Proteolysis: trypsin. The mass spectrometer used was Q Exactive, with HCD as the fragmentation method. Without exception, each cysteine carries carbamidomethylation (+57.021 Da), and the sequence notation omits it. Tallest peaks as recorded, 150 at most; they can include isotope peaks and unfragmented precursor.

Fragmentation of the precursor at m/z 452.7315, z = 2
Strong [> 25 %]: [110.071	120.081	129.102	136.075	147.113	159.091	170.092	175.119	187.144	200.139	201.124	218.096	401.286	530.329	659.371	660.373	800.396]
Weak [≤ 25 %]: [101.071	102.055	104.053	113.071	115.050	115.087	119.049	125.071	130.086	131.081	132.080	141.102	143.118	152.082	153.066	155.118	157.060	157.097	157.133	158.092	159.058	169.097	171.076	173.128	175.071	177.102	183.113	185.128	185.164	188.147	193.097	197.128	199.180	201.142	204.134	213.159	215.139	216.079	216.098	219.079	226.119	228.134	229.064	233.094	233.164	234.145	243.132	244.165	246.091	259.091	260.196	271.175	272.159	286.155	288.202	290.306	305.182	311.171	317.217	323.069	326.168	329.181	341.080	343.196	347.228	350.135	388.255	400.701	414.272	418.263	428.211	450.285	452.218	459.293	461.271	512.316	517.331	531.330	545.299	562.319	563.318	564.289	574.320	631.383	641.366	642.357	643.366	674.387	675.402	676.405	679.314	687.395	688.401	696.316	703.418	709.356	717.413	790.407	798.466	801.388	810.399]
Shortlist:
#1 NMEELIR (99%)
PTMs: none
Elemental formula: C37H65N11O13S
Monoisotopic mass: 903.4484 Da
Mass error: +0.0 ppm
Backbone bonds with an ion: 6 of 6
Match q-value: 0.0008
Observed mass: 903.448 Da
Identified fragments:
y5 659.371
y4 530.329
y1 175.119
y3 401.286
y5 M+1 660.373
a2 218.096
imm M 104.053
y5-H2O 641.366
imm E 102.055
y2-NH3 271.175
b2-NH3 229.064
y2 288.202
y6 790.407
y4 M+1 531.330
y1-NH3 158.092
y4-H2O 512.316
b2 246.091